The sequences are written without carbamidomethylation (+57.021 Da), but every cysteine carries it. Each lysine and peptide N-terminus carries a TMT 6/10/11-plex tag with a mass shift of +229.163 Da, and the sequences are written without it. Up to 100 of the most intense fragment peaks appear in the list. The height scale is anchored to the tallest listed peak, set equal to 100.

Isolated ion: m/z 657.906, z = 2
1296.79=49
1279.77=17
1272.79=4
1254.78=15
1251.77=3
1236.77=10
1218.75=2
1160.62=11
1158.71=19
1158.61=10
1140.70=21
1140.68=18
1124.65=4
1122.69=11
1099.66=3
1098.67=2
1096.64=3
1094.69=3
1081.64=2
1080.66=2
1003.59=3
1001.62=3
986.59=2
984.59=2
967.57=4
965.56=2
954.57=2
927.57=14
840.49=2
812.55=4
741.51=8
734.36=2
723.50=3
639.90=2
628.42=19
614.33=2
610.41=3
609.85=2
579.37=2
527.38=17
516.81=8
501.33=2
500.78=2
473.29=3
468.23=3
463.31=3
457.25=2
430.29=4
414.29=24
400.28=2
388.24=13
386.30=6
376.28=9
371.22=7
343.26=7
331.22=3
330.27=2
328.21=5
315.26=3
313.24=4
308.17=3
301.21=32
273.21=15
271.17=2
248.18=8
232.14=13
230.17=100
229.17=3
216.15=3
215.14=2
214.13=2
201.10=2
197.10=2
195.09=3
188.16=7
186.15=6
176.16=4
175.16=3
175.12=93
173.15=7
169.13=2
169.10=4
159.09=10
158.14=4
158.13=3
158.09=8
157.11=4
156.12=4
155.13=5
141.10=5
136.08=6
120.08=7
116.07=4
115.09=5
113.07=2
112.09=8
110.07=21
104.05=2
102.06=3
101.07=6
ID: ALLTLADGRR (confident, 99%)
Modified residues: only the fixed ones; Formula: C54[13C]4H104N17[15N]O16; Theoretical neutral mass: 1313.7982 Da; Share of listed intensity explained: 49%; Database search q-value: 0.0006; Protein match: Annexin A3 (ANXA3, P12429); Position in protein: 155-164; Species: Homo sapiens
Annotated peaks:
ion	m/z
y1 +R	175.12
y2 +R	331.22
y3 +G	388.24
b1 +A	301.21
b2 +L	414.29
b3 +L	527.38
b4 +T	628.42
b5 +L	741.51
b6 +A	812.55
b7 +D	927.57
b8 +G	984.59
b9 +R	1140.70
y1-H2O	157.11
y1-NH3	158.09
y3-NH3	371.22
b4-H2O	610.41
b5-H2O	723.50
b9-H2O	1122.69
a1	273.21
a2	386.30
imm. R-NH3	112.09
whole tag	230.17

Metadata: This sample is of Homo sapiens origin. Sample conditions: strain: iPSC line with NKX2-1 GFP and SFTPC tdTomato reporters; material: iPSC-derived alveolar epithelial type 2 cells; genotype: doxycycline-inducible KRAS G12D in AAVS1; extract: whole proteome; tmt mix: doxycycline vs vehicle. Cleavage enzyme: trypsin. Which instrument? Q Exactive HF-X. These are deconvoluted peaks, so an ion of higher charge, the precursor included, can appear at its 1+ m/z.